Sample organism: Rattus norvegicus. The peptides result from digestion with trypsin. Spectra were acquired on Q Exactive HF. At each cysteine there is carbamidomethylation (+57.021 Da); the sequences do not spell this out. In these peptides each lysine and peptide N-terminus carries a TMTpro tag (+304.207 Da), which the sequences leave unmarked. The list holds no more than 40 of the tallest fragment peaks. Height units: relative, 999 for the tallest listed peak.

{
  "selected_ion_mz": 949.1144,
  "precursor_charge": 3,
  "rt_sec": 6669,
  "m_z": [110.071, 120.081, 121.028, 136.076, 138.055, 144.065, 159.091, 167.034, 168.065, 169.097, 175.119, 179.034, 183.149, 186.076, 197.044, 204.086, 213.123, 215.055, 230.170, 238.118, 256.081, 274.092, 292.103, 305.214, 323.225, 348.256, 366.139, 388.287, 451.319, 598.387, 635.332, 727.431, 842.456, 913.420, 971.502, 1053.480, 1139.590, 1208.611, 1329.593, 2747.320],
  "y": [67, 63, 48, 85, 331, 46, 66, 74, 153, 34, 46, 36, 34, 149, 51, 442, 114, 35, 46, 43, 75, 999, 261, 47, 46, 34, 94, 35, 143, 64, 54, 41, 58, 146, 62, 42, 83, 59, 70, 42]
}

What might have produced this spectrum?
TNDYDWTEPLS[Phospho]PAEDEFK
Confidence: high

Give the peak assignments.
{"451.319": "y1", "598.387": "y2", "727.431": "y3", "842.456": "y4", "971.502": "y5", "1139.590": "y7", "635.332": "b3", "913.420": "b5", "1329.593": "b8", "1208.611": "y8-H3PO4", "120.081": "imm F", "136.076": "imm Y", "159.091": "imm W", "305.214": "whole tag"}

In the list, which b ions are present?
b3, b5 and b8.

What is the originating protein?
dipeptidyl-peptidase IV (Dpp9, A0A8I6GBE0), residues 561 to 578.

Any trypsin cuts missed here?
None present.